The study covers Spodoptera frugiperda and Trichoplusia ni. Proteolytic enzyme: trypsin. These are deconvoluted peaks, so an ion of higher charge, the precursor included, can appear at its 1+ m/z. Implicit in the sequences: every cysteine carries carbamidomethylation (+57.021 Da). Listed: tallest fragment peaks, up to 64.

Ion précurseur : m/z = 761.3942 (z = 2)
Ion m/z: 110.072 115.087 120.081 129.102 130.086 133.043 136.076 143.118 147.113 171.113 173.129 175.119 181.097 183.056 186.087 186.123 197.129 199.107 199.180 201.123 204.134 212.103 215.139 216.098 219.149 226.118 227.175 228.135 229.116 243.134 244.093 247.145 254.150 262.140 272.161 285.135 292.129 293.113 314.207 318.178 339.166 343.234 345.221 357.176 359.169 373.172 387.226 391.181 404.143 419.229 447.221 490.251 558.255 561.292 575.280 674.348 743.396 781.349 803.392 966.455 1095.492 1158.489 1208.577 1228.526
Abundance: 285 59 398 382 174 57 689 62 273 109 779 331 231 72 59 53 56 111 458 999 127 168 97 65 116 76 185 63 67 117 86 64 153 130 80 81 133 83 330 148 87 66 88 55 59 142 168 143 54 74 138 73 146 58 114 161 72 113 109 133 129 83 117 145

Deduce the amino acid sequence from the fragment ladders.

Precursor m/z 761.3942, charge 2+, neutral mass 1520.774 Da.

y series, C-terminal residue first, counted from water plus a proton (19.018):
y1 147.113: +128.095 = K
y2 204.134: +57.021 = G
y3 318.178: +114.044 = N
y4 447.221: +129.043 = E
y5 575.280: +128.059 = Q
y6 674.348: +99.068 = V
y7 803.392: +129.044 = E
y8 966.455: +163.063 = Y
y9 1095.492: +129.037 = E
y10 1208.577: +113.085 = L/I
Taking the last y ion from MH+ leaves 313.20 = a gap (residues unknown)

b-ion series, N-terminus onward, starting at 1.007 (a proton):
b2 201.123: +200.116 = possibly L/I + S, or T + V
b3 314.207: +113.084 = L/I

What the steps support is <gap 200.116>LLEYEVQENGK; they leave the rest open. L = Leu or Ile.

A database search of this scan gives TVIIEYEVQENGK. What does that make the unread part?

200.116 = TV (calculated 200.116)
Whole peptide: calculated 1520.772 Da, measured 1520.774.

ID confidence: near certain
Peak assignments:
- 129.10: y(1)-H2O
- 130.09: y(1)-NH3
- 136.08: imm Y
- 147.11: y(1)
- 173.13: a(2)
- 186.12: y(2)-H2O
- 199.18: int II-CO
- 201.12: b(2)
- 204.13: y(2)
- 215.14: int IE-CO
- 216.10: int EN-CO
- 227.18: int II
- 228.14: int VQ
- 243.13: int IE
- 244.09: int EN
- 293.11: int EY
- 314.21: b(3)
- 318.18: y(3)
- 339.17: int EVQ-H2O
- 357.18: int EVQ
- 447.22: y(4)
- 558.26: y(5)-NH3
- 575.28: y(5)
- 674.35: y(6)
- 803.39: y(7)
- 966.46: y(8)
- 1095.49: y(9)
- 1208.58: y(10)